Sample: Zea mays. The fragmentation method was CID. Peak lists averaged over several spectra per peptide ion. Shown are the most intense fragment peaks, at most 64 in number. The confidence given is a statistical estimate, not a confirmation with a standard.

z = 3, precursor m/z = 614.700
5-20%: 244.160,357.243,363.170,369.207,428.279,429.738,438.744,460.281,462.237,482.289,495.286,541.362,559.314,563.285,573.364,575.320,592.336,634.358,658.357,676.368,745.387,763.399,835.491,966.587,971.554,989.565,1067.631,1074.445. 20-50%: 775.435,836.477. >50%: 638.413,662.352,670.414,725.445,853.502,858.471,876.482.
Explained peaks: 244.160 = y2, 357.243 = y3, 428.279 = y4, 541.362 = y5, 638.413 = y6, 725.445 = y7, 853.502 = y8, 966.587 = y9, 1067.631 = y10, 563.285 = b5, 662.352 = b6, 775.435 = b7, 876.482 = b8, 438.744 = b8^2, 989.565 = b9, 495.286 = b9^2, 559.314 = b10^2, 835.491 = y8-H2O, 836.477 = y8-NH3, 858.471 = b8-H2O, 429.738 = b8-H2O^2, 971.554 = b9-H2O, 634.358 = a6, 363.170 = PHQ internal, 369.207 = SPIA internal, 462.237 = PHQV internal, 575.320 = PHQVL internal, 676.368 = PHQVLT internal
Sequence: LSPHQVLTLQSPIALPK
Reliability: very high, 99%
Other possibilities: -
Modifications: none | Monoisotopic mass: 1841.0775 Da | Residues the ladder does not order: L1-Q5, P16-K17